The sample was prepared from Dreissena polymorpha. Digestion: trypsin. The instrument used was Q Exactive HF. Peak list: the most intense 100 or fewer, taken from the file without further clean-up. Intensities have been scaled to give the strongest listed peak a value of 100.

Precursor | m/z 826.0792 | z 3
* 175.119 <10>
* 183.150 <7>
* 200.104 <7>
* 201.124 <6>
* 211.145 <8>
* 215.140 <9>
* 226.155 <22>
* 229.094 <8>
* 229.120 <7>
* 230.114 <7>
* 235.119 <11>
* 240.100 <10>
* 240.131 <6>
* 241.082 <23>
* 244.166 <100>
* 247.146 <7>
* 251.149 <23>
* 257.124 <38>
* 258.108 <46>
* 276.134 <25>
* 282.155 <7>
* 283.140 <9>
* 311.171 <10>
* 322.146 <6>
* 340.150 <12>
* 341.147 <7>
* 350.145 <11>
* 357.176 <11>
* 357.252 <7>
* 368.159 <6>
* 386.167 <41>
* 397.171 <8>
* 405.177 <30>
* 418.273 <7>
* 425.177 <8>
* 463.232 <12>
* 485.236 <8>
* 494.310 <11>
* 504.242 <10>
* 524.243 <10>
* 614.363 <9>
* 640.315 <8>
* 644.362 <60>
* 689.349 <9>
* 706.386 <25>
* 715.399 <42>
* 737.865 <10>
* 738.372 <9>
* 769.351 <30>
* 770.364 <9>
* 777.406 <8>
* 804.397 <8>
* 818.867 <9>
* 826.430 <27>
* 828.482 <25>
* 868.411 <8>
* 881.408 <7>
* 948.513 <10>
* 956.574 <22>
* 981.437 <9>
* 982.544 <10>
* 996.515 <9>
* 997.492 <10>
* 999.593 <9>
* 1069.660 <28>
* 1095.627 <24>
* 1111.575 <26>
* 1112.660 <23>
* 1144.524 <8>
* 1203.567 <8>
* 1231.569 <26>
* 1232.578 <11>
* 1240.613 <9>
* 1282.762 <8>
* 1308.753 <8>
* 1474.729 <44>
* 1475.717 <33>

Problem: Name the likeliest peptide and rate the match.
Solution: GAQEVFQELPHEYIEPDHLPK - 99%

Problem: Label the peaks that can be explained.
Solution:
m/z 226.155: y2-H2O
m/z 240.100: b3-NH3
m/z 244.166: y2
m/z 257.124: b3
m/z 350.145: internal-PDH
m/z 357.176: internal-QEV
m/z 357.252: y3
m/z 368.159: b4-H2O
m/z 386.167: b4
m/z 405.177: internal-FQE
m/z 463.232: internal-PDHL
m/z 485.236: b5
m/z 494.310: y4
m/z 504.242: internal-QEVF
m/z 689.349: y11++
m/z 706.386: y6
m/z 737.865: y12++
m/z 738.372: y12++ isotope
m/z 769.351: internal-PHEYIE
m/z 948.513: y8
m/z 996.515: y16++
m/z 1111.575: y9
m/z 1240.613: y10
m/z 1474.729: y12

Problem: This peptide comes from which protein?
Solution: Saccharopine dehydrogenase (NAD(+), L-glutamate-forming) (DPMN_016854, A0A9D4S7J8), residues 238 to 258 (other genes whose proteins hold it: 1).

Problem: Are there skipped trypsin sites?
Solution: No.

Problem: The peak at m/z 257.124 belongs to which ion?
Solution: Assignment for m/z 257.124: b3, i.e. the first 3 residues (GAQ), charge 1+.